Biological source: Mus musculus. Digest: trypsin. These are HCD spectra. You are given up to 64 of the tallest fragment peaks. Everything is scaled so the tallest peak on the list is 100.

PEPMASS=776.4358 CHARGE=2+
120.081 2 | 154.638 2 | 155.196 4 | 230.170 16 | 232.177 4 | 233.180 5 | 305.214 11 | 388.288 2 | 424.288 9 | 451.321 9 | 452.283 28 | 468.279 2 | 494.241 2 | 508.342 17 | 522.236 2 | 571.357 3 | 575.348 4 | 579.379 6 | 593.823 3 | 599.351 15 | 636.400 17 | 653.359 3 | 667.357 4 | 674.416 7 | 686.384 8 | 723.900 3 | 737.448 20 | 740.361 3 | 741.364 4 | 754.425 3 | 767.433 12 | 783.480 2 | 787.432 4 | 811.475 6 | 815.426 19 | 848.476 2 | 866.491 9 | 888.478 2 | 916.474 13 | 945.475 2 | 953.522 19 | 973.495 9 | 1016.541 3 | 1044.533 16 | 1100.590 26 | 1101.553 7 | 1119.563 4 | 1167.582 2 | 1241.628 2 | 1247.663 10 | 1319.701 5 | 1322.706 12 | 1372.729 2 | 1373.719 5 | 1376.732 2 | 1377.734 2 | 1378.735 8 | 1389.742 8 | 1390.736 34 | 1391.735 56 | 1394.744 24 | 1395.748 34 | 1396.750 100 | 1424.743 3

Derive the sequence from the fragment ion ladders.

At charge 2+, a precursor m/z of 776.4358 gives a neutral mass of 1550.857 Da.

y series, C-terminal end first, starting from the mass of water plus a proton (19.018):
y1 451.321: +432.303 = K(+304.21)
y2 508.342: +57.021 = G
y3 579.379: +71.037 = A
y4 636.400: +57.021 = G
y5 737.448: +101.048 = T
y6 866.491: +129.043 = E
y7 953.522: +87.031 = S
y8 1100.590: +147.068 = F
Intact peptide (MH+) less the final y ion: 451.27 = F with the terminal +304.21

From the N-terminus, the b series, with one proton (1.007) as its origin:
b1 452.283: +451.276 = F with the terminal +304.21
b2 599.351: +147.068 = F
b3 686.384: +87.033 = S
b4 815.426: +129.042 = E
b5 916.474: +101.048 = T
b6 973.495: +57.021 = G
b7 1044.533: +71.038 = A
b8 1101.553: +57.020 = G
(MH+ - H2O) less the final b ion: 432.30 = K(+304.21)

For the matched peptide, [+304.2071]-FFSETGAGK[+304.2071], the calculated mass is 1550.859 Da.

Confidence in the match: 0.99
Annotation: immonium F 120.08 | cleaved tag 305.21 | a1 424.29 | y1 451.32 | b1 452.28 | y2 508.34 | a2 571.36 | y3 579.38 | b2 599.35 | y4 636.40 | b3 686.38 | y5 737.45 | p-H2O²⁺ 767.43 | a4 787.43 | b4 815.43 | y6-H2O 848.48 | y6 866.49 | a5 888.48 | b5 916.47 | y7 953.52 | b6 973.50 | a7 1016.54 | b7 1044.53 | y8 1100.59 | b8 1101.55